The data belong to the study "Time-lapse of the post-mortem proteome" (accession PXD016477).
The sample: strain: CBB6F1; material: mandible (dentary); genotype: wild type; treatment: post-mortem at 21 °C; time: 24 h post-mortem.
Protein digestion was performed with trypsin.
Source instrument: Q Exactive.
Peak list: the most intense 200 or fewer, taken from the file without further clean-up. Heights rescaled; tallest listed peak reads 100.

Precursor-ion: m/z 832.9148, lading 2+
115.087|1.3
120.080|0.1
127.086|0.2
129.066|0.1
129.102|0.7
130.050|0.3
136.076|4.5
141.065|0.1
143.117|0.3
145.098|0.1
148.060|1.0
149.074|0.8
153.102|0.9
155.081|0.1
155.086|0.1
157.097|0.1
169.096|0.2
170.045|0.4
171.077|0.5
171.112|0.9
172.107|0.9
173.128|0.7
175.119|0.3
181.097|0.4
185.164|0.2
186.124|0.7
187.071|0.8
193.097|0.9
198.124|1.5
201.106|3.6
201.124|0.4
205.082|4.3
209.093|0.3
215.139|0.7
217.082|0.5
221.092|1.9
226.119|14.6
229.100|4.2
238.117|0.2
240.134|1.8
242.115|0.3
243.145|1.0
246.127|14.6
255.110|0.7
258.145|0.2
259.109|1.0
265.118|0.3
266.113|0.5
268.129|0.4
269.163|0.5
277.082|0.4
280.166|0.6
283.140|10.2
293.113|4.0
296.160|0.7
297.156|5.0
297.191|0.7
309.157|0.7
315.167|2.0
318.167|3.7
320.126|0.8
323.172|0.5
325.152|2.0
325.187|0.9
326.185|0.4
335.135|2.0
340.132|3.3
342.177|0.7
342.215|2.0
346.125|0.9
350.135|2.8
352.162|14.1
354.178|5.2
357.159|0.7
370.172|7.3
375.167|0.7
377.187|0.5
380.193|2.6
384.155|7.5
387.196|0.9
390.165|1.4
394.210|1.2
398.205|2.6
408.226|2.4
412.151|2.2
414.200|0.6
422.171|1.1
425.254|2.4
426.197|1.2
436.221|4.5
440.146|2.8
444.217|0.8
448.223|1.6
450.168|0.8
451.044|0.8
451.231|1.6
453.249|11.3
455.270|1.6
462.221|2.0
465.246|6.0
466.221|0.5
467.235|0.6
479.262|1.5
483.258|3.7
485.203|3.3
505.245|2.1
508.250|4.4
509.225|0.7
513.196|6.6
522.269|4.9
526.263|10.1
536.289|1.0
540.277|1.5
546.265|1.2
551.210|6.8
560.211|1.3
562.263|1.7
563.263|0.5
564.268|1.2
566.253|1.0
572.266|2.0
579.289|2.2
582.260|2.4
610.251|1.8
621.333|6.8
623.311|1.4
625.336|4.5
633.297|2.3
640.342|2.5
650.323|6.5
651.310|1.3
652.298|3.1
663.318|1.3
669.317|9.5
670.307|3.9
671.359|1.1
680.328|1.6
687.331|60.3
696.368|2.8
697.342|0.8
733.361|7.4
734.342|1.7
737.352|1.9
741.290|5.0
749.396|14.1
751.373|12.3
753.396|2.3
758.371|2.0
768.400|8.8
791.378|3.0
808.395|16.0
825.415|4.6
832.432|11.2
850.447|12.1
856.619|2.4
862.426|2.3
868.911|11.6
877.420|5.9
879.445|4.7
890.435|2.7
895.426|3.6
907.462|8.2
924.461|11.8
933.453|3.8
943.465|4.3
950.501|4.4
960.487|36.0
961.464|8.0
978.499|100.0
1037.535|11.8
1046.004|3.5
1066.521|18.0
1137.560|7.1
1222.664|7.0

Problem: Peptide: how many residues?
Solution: The peptide has 18 residues.

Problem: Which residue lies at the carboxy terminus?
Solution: Glutamate [E].

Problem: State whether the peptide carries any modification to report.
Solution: No, none to report.

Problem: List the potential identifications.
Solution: VAGPQPAQTGAPQGSLGE
Confidence: 99%

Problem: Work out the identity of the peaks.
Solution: 148.06: y1+; 205.08: y2+; 318.17: y3+; 462.22: y5+; 687.33: y7+; 758.37: y8+; 171.11: b2+; 325.19: b4+; 453.25: b5+; 621.33: b7+; 749.40: b8+; 850.45: b9+; 907.46: b10+; 978.50: b11+; 130.05: y1-H2O+; 187.07: y2-H2O+; 444.22: y5-H2O+; 572.27: y6-H2O+; 669.32: y7-H2O+; 670.31: y7-NH3+; 153.10: b2-H2O+; 436.22: b5-NH3+; 890.44: b10-NH3+; 960.49: b11-H2O+; 961.46: b11-NH3+; 143.12: a2+; 297.19: a4+; 425.25: a5+; 950.50: a11+; 127.09: int(GP-CO); 129.07: int(AG); 155.08: int(GP); 169.10: int(PA); 173.13: int(SL-CO); 198.12: int(PQ-CO); 201.12: int(SL); 226.12: int(PQ); 240.13: int(GSL-H2O); 258.15: int(GSL); 283.14: int(GPQ); 297.16: int(QPA); 315.17: int(GSLG); 323.17: int(PQP); 354.18: int(AGPQ); 370.17: int(PQGS); 380.19: int(GPQP); 394.21: int(PQPA); 398.21: int(PAQT); 483.26: int(PQGSL); 522.27: int(PQPAQ); 526.26: int(PAQTGA); 540.28: int(PQGSLG); 623.31: int(PQPAQT)

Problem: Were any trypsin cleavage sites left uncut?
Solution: No site was missed.